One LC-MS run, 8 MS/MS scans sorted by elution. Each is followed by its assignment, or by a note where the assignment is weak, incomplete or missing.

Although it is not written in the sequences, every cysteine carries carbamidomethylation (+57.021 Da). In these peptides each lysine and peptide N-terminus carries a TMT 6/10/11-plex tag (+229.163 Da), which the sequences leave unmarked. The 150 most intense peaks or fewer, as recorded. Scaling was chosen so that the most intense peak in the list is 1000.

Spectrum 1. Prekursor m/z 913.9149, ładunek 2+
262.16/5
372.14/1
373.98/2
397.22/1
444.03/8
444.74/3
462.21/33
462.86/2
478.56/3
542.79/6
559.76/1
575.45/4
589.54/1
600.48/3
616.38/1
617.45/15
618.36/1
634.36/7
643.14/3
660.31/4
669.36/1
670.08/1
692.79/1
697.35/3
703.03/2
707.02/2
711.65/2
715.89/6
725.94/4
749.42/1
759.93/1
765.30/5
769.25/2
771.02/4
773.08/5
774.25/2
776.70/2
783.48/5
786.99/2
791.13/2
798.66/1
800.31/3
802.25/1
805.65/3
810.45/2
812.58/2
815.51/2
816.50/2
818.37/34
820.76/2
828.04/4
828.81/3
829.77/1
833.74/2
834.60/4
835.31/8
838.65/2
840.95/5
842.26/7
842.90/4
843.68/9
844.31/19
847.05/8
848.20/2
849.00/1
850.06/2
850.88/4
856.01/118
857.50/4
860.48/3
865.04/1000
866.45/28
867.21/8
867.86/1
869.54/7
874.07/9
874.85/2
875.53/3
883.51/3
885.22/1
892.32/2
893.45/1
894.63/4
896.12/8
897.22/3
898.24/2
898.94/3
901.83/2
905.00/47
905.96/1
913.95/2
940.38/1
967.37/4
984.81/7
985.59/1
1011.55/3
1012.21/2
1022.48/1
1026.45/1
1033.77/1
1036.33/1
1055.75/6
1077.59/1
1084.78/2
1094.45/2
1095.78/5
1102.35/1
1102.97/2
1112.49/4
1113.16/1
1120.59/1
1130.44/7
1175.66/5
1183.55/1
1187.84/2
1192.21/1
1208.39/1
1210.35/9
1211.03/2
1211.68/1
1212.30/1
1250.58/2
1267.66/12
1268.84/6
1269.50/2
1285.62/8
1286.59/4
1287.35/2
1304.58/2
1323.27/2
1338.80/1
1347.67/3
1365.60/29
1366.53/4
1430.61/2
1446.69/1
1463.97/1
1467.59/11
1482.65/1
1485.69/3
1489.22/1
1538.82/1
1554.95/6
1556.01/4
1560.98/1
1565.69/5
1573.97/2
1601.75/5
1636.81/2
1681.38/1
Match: SGSRPQS(ph)PSGDAESR
Posterior probability: 0.70
Alternative assignments: SGS(ph)RPQSPSGDAESR (0.10); S(ph)GSRPQSPSGDAESR (0.10)
Assigned peaks (top candidate): 462.21 -> y4 | 818.37 -> y8 | 865.04 -> precursor-H3PO4^2 | 905.00 -> precursor-H2O^2 | 1365.60 -> b11 | 1366.53 -> b11 M+1

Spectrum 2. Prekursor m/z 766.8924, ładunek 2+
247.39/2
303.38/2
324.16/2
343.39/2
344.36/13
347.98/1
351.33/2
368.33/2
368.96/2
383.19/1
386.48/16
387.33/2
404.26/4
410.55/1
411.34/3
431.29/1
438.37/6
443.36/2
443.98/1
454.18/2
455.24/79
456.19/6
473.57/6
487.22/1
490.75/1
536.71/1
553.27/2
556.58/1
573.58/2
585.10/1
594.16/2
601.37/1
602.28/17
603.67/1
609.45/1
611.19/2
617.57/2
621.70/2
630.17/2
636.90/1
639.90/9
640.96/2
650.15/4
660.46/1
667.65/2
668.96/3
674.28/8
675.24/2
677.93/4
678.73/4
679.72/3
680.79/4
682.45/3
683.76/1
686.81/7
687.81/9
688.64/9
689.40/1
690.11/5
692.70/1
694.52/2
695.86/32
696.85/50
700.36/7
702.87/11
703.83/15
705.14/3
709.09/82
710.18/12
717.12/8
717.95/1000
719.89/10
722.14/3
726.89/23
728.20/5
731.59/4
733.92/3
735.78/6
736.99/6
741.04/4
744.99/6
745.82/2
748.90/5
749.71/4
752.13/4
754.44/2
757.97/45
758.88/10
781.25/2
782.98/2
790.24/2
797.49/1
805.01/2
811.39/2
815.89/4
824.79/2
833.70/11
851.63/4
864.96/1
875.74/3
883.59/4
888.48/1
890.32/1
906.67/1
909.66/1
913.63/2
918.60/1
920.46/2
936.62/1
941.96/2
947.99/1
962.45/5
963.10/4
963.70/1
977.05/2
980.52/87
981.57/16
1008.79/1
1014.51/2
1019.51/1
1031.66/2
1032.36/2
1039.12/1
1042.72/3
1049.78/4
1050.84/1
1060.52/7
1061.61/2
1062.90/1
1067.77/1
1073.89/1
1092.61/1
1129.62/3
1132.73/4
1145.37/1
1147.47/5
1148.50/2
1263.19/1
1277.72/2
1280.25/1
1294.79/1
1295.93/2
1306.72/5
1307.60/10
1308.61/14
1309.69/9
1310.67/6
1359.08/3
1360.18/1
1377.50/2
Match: RS(ph)PPPSPTTQR
Posterior probability: 0.85
Alternative assignments: -
Residues whose order the peaks leave open: R1-S2, P3-R11
Assigned peaks: 455.24 -> b2-H3PO4 | 456.19 -> b2-H3PO4 M+1 | 717.95 -> precursor-H3PO4^2 | 757.97 -> precursor-H2O^2 | 980.52 -> y9 | 981.57 -> y9 M+1

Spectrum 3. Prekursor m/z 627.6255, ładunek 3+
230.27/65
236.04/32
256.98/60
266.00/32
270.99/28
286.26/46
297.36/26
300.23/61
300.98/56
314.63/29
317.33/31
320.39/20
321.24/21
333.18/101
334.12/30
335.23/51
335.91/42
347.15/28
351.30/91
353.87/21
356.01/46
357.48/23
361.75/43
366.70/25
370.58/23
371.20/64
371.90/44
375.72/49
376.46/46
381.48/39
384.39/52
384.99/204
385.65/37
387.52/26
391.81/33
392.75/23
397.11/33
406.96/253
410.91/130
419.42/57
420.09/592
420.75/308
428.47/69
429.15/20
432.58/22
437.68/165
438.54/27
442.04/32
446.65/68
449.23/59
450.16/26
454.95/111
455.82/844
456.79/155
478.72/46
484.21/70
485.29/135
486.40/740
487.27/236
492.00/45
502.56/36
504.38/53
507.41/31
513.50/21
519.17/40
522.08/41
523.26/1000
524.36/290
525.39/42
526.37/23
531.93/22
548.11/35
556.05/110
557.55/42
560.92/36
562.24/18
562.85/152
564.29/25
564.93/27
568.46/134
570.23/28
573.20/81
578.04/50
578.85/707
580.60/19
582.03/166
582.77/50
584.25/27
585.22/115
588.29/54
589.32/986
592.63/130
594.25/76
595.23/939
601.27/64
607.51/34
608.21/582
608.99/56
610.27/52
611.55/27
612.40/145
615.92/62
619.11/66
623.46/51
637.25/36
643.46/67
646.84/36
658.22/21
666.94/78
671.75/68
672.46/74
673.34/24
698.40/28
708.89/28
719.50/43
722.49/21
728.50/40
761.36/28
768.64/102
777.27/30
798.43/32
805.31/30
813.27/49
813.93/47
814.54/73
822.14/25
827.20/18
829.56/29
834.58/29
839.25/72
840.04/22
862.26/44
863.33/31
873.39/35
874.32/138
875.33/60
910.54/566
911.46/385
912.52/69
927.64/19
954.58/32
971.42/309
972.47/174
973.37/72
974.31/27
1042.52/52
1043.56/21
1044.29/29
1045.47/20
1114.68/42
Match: RGS(ph)SAAAPPSS(ph)PPPGR
Posterior probability: 0.45
Alternative assignments: RGSS(ph)AAAPPSS(ph)PPPGR (0.30); RGS(ph)SAAAPPS(ph)SPPPGR (0.15); RGSS(ph)AAAPPS(ph)SPPPGR (0.10)
Assigned peaks (top candidate): 384.99 -> b5^2 | 406.96 -> b7-H3PO4^2 | 420.09 -> b6^2 | 437.68 -> y8^2 | 486.40 -> y9^2 | 523.26 -> y5 | 524.36 -> y5 M+1 | 592.63 -> y12^2 | 595.23 -> precursor-H3PO4^3 | 610.27 -> b3 | 777.27 -> y7 | 874.32 -> y8 | 875.33 -> y8 M+1 | 910.54 -> b7 | 911.46 -> b7 M+1 | 971.42 -> y9 | 972.47 -> y9 M+1 | 1042.52 -> y10 | 1043.56 -> y10 M+1

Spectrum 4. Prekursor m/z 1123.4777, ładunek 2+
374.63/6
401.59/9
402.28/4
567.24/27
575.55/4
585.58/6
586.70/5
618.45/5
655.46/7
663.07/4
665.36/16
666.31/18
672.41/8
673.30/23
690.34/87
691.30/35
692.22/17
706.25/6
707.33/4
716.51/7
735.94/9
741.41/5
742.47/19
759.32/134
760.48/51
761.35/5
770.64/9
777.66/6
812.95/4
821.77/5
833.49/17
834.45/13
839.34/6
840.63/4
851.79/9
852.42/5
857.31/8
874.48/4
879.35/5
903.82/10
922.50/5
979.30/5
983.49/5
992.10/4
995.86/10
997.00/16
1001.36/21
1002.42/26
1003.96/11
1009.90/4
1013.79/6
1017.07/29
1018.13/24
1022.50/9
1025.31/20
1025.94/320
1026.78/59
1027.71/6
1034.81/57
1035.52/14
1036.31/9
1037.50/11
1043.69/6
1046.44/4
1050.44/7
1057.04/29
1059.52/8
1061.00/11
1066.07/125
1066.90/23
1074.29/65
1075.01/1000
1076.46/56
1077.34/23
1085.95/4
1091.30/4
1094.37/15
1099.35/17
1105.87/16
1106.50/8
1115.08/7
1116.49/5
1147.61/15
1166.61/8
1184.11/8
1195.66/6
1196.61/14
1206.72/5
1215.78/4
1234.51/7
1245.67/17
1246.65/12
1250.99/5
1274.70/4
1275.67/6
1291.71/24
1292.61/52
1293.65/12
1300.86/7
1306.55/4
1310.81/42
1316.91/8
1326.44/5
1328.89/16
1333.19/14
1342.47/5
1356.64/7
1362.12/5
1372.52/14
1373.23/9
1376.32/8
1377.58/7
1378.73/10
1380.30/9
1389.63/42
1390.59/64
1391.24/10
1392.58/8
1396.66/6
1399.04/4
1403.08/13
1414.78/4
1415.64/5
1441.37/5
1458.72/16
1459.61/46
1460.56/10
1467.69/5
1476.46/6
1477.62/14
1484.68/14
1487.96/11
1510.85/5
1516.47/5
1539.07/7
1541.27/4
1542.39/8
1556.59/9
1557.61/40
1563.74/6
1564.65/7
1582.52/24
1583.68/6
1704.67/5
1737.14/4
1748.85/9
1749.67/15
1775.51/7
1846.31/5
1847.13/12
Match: GSNSDS(ph)PPGHPAPAPS(ph)PER
Posterior probability: 0.90
Alternative assignments: -
Residues whose order the peaks leave open: G1-D5, P8-H10, P11-R19
Assigned peaks: 567.24 -> y5-H3PO4 | 673.30 -> b5-NH3 | 690.34 -> b5 | 691.30 -> b5 M+1 | 759.32 -> b6-H3PO4 | 760.48 -> b6-H3PO4 M+1 | 1001.36 -> y9 | 1291.71 -> y13-H3PO4 | 1292.61 -> y12 | 1293.65 -> y12 M+1 | 1389.63 -> y13

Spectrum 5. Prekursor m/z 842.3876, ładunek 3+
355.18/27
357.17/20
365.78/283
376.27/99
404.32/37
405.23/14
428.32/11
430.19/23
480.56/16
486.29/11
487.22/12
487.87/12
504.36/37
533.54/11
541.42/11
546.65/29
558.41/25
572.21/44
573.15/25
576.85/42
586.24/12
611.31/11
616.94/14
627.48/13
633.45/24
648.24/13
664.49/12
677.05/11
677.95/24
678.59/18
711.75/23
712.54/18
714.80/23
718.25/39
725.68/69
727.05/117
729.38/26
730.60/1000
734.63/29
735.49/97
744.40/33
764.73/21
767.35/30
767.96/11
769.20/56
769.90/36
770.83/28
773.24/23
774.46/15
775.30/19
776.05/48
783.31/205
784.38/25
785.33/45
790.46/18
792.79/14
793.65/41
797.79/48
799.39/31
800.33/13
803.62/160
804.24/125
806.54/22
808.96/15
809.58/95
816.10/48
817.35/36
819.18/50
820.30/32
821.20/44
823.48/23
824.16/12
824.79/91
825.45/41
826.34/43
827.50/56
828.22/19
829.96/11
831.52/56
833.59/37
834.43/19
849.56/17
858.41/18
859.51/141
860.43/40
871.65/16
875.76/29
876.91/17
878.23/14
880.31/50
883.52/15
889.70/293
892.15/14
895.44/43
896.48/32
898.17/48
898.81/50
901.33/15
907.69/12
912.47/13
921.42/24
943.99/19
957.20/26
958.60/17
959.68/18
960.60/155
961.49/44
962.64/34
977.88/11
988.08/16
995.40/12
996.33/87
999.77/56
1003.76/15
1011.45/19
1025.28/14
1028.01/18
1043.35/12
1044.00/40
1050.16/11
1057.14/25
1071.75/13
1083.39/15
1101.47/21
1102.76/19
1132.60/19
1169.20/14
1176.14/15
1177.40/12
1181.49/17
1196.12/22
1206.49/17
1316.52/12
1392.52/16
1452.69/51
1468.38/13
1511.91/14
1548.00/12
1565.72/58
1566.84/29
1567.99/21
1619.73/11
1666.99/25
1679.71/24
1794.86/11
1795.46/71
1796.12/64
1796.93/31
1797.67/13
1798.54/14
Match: SSPAYCTS(ph)SSDITEPEQK
Posterior probability: 0.50
Alternative assignments: SSPAYCTSS(ph)SDITEPEQK (0.30); SSPAYCTSSS(ph)DITEPEQK (0.10); SSPAYCT(ph)SSSDITEPEQK (0.05)
Assigned peaks (top candidate): 365.78 -> y4^2 | 376.27 -> y1 or a2 | 404.32 -> b2 | 405.23 -> b2 M+1 | 504.36 -> y2 | 576.85 -> b9-H3PO4^2 | 633.45 -> y3 | 677.95 -> b11-H3PO4^2 | 727.05 -> b11^2 | 730.60 -> y4 | 734.63 -> b12-H3PO4^2 | 735.49 -> b5 | 783.31 -> b12^2 | 816.10 -> y12^2 | 824.79 -> b13-H2O^2 | 859.51 -> y5 | 860.43 -> y5 M+1 | 889.70 -> b14-H2O^2 | 895.44 -> b6 | 960.60 -> y6 | 961.49 -> y6 M+1 | 996.33 -> b7 | 1452.69 -> b11 | 1565.72 -> b12 | 1566.84 -> b12 M+1

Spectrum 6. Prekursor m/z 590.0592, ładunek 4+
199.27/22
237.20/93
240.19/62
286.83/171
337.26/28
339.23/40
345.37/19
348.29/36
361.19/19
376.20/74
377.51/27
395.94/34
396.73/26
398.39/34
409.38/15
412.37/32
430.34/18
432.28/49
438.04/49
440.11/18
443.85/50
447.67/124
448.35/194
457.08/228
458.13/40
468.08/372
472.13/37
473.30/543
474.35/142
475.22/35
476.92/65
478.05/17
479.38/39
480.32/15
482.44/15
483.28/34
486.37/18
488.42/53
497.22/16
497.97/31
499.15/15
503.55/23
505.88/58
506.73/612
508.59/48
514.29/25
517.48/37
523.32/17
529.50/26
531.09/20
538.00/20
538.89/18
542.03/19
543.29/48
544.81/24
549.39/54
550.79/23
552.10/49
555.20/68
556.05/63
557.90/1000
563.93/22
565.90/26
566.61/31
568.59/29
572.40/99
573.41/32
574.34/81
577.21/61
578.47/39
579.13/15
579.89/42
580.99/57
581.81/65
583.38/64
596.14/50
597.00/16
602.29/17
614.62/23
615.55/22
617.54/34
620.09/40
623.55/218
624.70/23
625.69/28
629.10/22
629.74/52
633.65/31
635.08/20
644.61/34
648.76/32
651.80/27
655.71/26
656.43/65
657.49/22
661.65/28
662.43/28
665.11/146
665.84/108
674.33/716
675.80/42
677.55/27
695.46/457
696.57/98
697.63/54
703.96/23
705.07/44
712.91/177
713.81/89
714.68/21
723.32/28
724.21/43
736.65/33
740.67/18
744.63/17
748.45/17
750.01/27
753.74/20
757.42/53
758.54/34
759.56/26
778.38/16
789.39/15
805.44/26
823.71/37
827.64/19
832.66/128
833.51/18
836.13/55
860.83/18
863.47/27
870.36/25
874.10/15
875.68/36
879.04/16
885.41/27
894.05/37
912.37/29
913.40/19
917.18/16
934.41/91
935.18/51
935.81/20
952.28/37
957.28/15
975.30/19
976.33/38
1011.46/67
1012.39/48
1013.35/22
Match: SPPDQSAVPNT(ph)PPSTPVK
Posterior probability: 0.35
Alternative assignments: SPPDQSAVPNTPPS(ph)TPVK (0.35); SPPDQSAVPNTPPST(ph)PVK (0.25)
Assigned peaks (top candidate): 286.83 -> y3^2 | 376.20 -> y1 | 572.40 -> y3 | 573.41 -> y3 M+1 | 665.11 -> y10-H2O^2 or y10-NH3^2 | 674.33 -> y10^2 or y11-H3PO4^2 | 912.37 -> b7 | 913.40 -> b7 M+1 | 1011.46 -> b8 | 1012.39 -> b8 M+1

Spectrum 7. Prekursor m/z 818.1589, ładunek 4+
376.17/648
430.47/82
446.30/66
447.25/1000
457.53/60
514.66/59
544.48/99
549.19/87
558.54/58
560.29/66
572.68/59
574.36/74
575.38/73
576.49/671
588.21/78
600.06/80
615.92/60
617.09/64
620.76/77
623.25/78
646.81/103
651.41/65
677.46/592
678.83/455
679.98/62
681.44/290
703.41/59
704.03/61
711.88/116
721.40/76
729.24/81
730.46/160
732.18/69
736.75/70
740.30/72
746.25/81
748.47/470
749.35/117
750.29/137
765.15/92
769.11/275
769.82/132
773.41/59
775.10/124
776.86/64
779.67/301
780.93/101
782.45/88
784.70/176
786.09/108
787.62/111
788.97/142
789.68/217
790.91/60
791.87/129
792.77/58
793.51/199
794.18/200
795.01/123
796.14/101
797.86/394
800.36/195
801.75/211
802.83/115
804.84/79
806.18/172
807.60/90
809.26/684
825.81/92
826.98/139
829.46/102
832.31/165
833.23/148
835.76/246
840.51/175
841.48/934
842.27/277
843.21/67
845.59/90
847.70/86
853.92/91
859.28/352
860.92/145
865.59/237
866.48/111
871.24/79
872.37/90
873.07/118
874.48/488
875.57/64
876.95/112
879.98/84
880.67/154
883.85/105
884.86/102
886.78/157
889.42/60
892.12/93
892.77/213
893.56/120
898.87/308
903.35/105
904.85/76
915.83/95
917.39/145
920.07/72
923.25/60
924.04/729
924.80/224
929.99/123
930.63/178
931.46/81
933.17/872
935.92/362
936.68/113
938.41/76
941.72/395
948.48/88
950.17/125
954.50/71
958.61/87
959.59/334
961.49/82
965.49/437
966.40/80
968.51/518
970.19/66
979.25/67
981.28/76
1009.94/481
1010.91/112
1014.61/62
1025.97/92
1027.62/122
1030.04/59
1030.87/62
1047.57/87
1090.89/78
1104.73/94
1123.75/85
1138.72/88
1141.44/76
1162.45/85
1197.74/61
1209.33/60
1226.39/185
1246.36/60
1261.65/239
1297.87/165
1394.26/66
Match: TVPAT(ph)PPRTGS(ph)PLTVATGNDQAATEAK
Posterior probability: 0.80
Alternative assignments: TVPAT(ph)PPRT(ph)GSPLTVATGNDQAATEAK (0.05); TVPATPPRT(ph)GS(ph)PLTVATGNDQAATEAK (0.05)
Assigned peaks (top candidate): 376.17 -> y1 | 447.25 -> y2 | 576.49 -> y3 | 677.46 -> y4 | 678.83 -> b11-H3PO4^2 | 681.44 -> b5-H3PO4 | 730.46 -> y5-H2O | 748.47 -> y5 | 749.35 -> y5 M+1 | 779.67 -> b5 | 874.48 -> b14-H2O^2 | 924.04 -> b15-H2O^2 | 933.17 -> b15^2 | 959.59 -> b16-H2O^2 | 968.51 -> b16^2 | 970.19 -> b17-H3PO4^2 | 1047.57 -> b18^2 | 1104.73 -> b19^2 | 1226.39 -> b21^2 | 1246.36 -> y22^2 | 1261.65 -> b22^2

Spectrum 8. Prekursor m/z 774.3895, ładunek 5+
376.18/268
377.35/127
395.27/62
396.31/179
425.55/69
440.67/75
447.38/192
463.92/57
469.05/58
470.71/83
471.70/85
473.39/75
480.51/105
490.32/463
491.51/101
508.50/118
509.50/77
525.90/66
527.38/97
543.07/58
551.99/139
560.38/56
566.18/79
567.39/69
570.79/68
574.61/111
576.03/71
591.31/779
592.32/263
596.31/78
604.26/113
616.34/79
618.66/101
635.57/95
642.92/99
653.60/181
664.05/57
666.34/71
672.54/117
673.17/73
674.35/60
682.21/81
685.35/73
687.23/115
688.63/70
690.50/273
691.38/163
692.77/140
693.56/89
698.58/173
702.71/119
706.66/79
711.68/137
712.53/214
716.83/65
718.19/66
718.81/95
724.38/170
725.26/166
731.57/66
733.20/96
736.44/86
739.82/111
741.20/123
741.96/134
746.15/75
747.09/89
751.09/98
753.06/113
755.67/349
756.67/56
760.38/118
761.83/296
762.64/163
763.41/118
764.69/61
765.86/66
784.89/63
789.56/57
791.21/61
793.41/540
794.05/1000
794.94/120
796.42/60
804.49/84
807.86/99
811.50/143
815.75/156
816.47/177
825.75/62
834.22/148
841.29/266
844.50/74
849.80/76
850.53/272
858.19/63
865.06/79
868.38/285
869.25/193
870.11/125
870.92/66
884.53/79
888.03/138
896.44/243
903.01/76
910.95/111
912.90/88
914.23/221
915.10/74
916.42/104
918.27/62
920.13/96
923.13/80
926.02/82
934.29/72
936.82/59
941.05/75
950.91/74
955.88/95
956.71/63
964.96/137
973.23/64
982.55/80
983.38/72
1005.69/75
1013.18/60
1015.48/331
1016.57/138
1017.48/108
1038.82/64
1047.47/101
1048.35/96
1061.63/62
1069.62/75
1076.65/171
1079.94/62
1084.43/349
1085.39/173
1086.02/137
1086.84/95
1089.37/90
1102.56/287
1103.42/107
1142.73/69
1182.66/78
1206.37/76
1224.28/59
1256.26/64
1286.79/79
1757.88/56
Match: LQS(ph)TEFSPSGSEAGSPGLQIYPYEMLVVTNK
Posterior probability: 0.50
Alternative assignments: LQST(ph)EFSPSGSEAGSPGLQIYPYEMLVVTNK (0.25); LQSTEFS(ph)PSGSEAGSPGLQIYPYEMLVVTNK (0.10); LQSTEFSPSGSEAGS(ph)PGLQIYPYEMLVVTNK (0.10)
Assigned peaks (top candidate): 376.18 -> y1 | 490.32 -> y2 | 491.51 -> y2 M+1 | 591.31 -> y3 | 592.32 -> y3 M+1 | 690.50 -> y4 | 789.56 -> y5 | 793.41 -> y11^2 | 868.38 -> b5 | 869.25 -> b5 M+1 | 884.53 -> y6-H2O | 914.23 -> y13^2 | 964.96 -> b17^2 | 1015.48 -> b6 | 1016.57 -> b6 M+1 | 1047.47 -> y16^2 | 1076.65 -> b19-H2O^2 | 1084.43 -> b7-H2O | 1085.39 -> b7-H2O M+1 | 1102.56 -> b7 | 1103.42 -> b7 M+1

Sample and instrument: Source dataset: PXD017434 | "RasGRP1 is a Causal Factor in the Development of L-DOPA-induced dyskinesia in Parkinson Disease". The analysed material came from Mus musculus. Enzyme: trypsin. MS/MS on Orbitrap Fusion, fragmentation by CID. Fragments were measured at unit resolution, so match them within 0.5 m/z.